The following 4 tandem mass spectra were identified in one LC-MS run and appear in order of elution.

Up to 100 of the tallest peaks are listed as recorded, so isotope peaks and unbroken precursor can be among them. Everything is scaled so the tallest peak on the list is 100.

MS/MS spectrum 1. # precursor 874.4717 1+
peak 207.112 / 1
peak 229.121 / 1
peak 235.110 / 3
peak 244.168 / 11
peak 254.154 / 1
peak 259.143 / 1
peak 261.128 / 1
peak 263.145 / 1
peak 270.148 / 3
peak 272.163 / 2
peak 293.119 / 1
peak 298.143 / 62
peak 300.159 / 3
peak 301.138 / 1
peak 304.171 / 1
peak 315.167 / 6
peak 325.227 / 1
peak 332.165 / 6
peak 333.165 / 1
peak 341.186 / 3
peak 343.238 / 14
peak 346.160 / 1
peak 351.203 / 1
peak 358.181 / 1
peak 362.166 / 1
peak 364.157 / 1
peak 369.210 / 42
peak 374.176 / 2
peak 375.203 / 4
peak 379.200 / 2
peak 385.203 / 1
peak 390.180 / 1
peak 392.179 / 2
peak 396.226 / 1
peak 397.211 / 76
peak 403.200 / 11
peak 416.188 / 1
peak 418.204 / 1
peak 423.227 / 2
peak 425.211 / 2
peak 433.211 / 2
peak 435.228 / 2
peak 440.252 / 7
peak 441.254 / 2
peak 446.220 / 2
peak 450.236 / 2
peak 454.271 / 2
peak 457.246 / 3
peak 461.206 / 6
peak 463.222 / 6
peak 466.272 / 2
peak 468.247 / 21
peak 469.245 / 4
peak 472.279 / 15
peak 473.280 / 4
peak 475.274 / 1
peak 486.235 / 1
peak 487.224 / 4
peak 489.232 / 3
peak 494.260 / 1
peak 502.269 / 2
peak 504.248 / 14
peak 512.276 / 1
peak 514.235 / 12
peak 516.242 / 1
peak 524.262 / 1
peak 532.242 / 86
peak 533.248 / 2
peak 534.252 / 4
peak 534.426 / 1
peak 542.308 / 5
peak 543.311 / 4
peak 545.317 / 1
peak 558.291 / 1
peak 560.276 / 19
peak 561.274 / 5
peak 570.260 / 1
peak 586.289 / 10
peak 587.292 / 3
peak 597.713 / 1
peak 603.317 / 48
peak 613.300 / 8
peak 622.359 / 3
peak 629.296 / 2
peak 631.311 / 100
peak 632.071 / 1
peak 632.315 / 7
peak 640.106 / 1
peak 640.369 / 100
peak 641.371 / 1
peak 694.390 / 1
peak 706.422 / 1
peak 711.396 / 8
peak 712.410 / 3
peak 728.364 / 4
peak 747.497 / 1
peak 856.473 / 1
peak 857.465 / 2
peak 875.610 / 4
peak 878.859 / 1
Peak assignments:
y6: 640.369
b6: 631.311
b5: 532.242
internal PAEV: 397.211
internal PAE: 298.143
a6: 603.317
y4: 472.279
a5: 504.248
y3: 343.238
b5-H2O: 514.235
y2: 244.168
b4: 403.200
b6-H2O: 613.300
b6 13C: 632.315
b3: 332.165
a4: 375.203
y4 13C: 473.280
b7: 728.364
internal AEV: 300.159
y6-H2O: 622.359
b2: 235.110
b5 13C: 533.248
y4-H2O: 454.271
y3-H2O: 325.227
internal PAEVP: 494.260
b3 13C: 333.165
a2: 207.112
a3: 304.171
internal EV: 229.121
y6 13C: 641.371
Top candidate: YAPAEVPK - 0.99
Modifications: none; Molecular formula: C41H63N9O12; Measured neutral mass: 873.464 Da; Order not fixed by the main ion series: Y1-A2

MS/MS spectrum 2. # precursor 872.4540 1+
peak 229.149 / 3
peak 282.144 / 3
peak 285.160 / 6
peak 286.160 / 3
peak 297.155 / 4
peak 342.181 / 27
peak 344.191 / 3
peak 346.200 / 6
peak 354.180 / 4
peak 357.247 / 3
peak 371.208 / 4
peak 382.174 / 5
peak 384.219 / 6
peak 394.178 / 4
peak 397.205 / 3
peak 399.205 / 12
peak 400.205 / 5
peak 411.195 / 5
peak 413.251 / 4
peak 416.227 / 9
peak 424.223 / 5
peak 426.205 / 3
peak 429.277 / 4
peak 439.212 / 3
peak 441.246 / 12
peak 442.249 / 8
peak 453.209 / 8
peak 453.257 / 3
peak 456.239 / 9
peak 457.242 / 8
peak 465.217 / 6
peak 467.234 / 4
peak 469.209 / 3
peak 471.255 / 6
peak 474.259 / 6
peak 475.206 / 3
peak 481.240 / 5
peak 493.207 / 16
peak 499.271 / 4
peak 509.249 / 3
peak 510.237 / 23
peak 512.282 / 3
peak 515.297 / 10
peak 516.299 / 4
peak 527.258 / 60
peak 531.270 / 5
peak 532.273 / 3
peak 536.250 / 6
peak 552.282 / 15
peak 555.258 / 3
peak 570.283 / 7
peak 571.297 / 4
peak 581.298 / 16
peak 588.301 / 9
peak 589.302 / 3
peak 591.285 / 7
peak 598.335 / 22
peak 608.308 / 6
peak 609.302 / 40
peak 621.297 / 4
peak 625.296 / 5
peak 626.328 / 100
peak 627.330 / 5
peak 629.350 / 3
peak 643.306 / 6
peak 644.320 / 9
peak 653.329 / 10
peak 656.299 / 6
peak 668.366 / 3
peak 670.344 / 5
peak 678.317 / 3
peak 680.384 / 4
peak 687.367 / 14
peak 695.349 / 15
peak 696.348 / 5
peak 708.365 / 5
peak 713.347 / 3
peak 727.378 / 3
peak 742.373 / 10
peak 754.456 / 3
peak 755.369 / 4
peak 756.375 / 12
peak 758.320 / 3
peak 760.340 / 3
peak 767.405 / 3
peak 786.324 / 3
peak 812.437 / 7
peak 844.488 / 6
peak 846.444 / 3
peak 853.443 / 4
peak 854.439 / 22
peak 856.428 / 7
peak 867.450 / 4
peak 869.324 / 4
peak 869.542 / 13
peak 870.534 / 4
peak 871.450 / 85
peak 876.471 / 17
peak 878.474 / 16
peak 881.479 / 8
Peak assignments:
b4: 342.181
b6-H2O: 510.237
parent-H2O: 854.439
y7: 687.367
b5: 399.205
y4-H2O: 456.239
y6: 588.301
y6-H2O: 570.283
y4: 474.259
b3: 285.160
y5: 531.270
b5-NH3: 382.174
y7-NH3: 670.344
b5 13C: 400.205
b8: 755.369
a5: 371.208
y5 13C: 532.273
y6 13C: 589.302
a8: 727.378
Top candidate: GQVGGEINV - 0.99
Modifications: none; Molecular formula: C36H61N11O14; Measured neutral mass: 871.447 Da; Order not fixed by the main ion series: G1-Q2, E6-N8

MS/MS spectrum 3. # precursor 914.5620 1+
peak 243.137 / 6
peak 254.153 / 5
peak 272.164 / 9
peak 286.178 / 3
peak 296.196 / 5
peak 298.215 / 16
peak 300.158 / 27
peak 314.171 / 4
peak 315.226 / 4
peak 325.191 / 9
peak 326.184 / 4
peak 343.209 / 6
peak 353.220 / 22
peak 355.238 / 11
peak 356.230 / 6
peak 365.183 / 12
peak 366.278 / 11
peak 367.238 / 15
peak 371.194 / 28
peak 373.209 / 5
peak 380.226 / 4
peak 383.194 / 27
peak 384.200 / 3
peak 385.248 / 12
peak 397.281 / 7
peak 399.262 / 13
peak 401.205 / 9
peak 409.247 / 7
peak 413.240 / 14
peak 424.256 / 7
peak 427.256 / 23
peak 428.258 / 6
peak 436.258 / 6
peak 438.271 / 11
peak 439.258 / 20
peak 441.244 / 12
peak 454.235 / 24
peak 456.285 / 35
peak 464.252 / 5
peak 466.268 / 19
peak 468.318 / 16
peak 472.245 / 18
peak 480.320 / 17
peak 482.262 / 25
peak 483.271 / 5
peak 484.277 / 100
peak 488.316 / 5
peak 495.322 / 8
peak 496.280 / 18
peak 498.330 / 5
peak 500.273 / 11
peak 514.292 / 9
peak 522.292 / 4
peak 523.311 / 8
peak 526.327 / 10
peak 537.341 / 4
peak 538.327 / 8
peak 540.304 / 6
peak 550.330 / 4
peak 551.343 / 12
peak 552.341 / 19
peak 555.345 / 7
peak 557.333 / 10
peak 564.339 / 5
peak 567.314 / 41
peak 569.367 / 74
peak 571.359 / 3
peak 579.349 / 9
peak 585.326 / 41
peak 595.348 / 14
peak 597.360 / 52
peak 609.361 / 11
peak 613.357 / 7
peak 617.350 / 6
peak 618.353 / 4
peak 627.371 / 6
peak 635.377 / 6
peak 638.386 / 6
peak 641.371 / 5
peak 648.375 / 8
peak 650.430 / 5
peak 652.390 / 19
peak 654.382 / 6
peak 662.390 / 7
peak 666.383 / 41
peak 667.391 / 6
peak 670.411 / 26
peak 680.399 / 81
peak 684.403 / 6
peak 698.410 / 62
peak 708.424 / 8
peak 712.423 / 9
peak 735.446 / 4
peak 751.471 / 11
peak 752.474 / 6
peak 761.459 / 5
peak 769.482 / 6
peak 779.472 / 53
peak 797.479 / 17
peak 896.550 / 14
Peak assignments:
b5: 484.277
b7-H2O: 680.399
a6: 569.367
b7: 698.410
b8-H2O: 779.472
b6: 597.360
a5: 456.285
internal LEG: 300.158
a7: 670.411
b4: 427.256
b5-H2O: 466.268
b8: 797.479
b3: 298.215
internal LLEG: 413.240
parent-H2O: 896.550
a4: 399.262
b6-H2O: 579.349
internal EGLT: 401.205
y7-H2O: 712.423
internal GLT: 272.164
b4-H2O: 409.247
a8: 769.482
b4 13C: 428.258
y6: 617.350
internal GLT-H2O: 254.153
y6 13C: 618.353
Top candidate: ALLEGLTVV - 0.99
Modifications: none; Molecular formula: C42H75N9O13; Measured neutral mass: 913.555 Da; Order not fixed by the main ion series: A1-L3

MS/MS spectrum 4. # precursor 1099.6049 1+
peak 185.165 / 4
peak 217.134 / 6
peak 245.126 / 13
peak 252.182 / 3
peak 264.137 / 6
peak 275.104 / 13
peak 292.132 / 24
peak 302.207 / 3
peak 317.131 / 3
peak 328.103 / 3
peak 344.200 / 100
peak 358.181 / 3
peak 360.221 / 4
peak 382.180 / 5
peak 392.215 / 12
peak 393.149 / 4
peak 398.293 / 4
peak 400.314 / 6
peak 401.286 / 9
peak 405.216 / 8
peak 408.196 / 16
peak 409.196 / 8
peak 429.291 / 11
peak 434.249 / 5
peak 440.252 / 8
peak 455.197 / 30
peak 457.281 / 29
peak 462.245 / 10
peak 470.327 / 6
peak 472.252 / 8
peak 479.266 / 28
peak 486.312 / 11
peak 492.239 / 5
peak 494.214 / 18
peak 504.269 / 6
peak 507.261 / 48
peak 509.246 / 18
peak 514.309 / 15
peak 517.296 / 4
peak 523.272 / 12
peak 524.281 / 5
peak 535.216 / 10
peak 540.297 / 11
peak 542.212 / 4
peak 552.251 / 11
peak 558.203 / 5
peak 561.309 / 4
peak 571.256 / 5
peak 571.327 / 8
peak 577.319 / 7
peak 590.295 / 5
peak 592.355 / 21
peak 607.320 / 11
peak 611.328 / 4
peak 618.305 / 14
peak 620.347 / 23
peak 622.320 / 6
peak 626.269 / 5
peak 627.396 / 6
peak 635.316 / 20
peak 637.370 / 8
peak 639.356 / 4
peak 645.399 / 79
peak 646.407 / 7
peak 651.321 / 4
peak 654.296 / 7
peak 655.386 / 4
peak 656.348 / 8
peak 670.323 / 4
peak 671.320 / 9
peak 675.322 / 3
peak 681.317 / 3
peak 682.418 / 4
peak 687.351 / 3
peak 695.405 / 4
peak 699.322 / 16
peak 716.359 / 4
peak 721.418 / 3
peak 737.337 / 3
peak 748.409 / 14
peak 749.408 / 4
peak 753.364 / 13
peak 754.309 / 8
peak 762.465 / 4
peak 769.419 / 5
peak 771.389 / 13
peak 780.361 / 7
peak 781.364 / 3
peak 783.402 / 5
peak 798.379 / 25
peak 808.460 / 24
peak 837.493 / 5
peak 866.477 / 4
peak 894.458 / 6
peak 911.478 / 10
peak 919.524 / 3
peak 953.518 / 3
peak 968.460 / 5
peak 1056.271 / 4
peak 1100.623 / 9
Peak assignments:
internal PFV: 344.200
y6: 645.399
internal YPFV: 507.261
b3: 455.197
internal PFVL: 457.281
b6: 798.379
y7: 808.460
b2: 292.132
b5: 699.322
internal YPF: 408.196
internal PFVLG: 514.309
b4: 552.251
b7: 911.478
b4-NH3: 535.216
y4: 401.286
a5: 671.320
internal YPF 13C: 409.196
b6-H2O: 780.361
y6 13C: 646.407
a2: 264.137
b7-NH3: 894.458
b8: 968.460
y3: 302.207
y8-NH3: 919.524
b5-H2O: 681.317
b6-H2O 13C: 781.364
Top candidate: YQYPFVLGL - 0.99
Modifications: none; Molecular formula: C56H78N10O13; Measured neutral mass: 1098.598 Da; Order not fixed by the main ion series: Y1-Q2

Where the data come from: The origin of the sample is Homo sapiens. Islets lysed by bead beating in IGEPAL buffer; HLA-I complexes immunoprecipitated with W6/32 beads, peptides acid-eluted, 5 kDa filtered, C18 cleaned; nanoElute Aurora C18 60 min gradient on timsTOF SCP, DDA-PASEF. Sample conditions: material: pancreatic islets; clinical group: non-diabetic donor; treatment: none (untreated); extract: HLA class I-bound peptides (W6/32 immunoprecipitation). No protease step here; the peptides were measured undigested. The instrument in this experiment was timsTOF SCP.